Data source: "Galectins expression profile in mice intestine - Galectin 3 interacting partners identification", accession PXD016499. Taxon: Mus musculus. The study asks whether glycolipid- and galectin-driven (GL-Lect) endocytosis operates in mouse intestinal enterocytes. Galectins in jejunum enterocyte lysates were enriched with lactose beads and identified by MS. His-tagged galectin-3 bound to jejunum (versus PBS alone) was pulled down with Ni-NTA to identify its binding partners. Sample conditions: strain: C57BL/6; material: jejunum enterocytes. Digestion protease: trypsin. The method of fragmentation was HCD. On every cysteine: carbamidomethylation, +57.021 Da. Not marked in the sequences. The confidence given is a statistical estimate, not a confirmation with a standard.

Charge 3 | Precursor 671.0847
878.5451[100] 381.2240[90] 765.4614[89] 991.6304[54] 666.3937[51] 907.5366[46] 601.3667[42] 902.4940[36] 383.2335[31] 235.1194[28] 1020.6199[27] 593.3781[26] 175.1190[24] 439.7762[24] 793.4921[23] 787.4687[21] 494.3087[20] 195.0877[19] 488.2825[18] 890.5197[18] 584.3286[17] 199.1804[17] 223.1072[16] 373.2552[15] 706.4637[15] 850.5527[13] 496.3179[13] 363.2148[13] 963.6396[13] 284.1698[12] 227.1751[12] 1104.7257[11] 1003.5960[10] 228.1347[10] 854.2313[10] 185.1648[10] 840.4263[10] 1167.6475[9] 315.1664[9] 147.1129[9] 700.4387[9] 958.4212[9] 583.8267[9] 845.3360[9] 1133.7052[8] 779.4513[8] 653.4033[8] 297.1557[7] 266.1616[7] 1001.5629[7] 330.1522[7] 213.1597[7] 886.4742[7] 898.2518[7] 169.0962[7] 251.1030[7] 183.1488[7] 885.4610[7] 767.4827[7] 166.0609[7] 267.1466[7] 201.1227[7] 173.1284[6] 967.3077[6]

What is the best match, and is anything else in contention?
VRIPAEVLILNSIVLPHK, confident

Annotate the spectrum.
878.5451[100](b8) 381.2240[90](y3) 765.4614[89](b7) 991.6304[54](b9) 666.3937[51](b6) 907.5366[46](y8) 601.3667[42](b11-NH3++) 902.4940[36](?) 383.2335[31](b7++) 235.1194[28](PH internal) 1020.6199[27](y9) 593.3781[26](y5) 175.1190[24](?) 439.7762[24](b8++) 793.4921[23](y7) 787.4687[21](?) 494.3087[20](y4) 195.0877[19](?) 488.2825[18](?) 890.5197[18](?) 584.3286[17](?) 199.1804[17](LI-CO internal) 223.1072[16](?) 373.2552[15](?) 706.4637[15](y6) 850.5527[13](a8) 496.3179[13](b9++) 363.2148[13](y3-H2O) 963.6396[13](a9) 284.1698[12](y2) 227.1751[12](LI internal) 1104.7257[11](?) 1003.5960[10](y9-NH3) 228.1347[10](LN internal) 854.2313[10](?) 185.1648[10](VL-CO internal) 840.4263[10](?) 1167.6475[9](?) 315.1664[9](LNS internal) 147.1129[9](y1) 700.4387[9](?) 958.4212[9](?) 583.8267[9](?) 845.3360[9](?) 1133.7052[8](y10) 779.4513[8](?) 653.4033[8](b12++) 297.1557[7](LNS-H2O internal) 266.1616[7](y2-H2O) 1001.5629[7](?) 330.1522[7](?) 213.1597[7](VL internal) 886.4742[7](?) 898.2518[7](?) 169.0962[7](PA internal) 251.1030[7](?) 183.1488[7](?) 885.4610[7](?) 767.4827[7](?) 166.0609[7](?) 267.1466[7](y2-NH3) 201.1227[7](SI internal) 173.1284[6](SI-CO internal) 967.3077[6](?)

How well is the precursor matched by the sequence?
The calculated value is m/z 671.0857, and the resulting error is -1.5 ppm.

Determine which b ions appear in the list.
b6, b7, b8, b9 and b12.

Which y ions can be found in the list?
y1, y2, y3, y4, y5, y6, y7, y8, y9 and y10.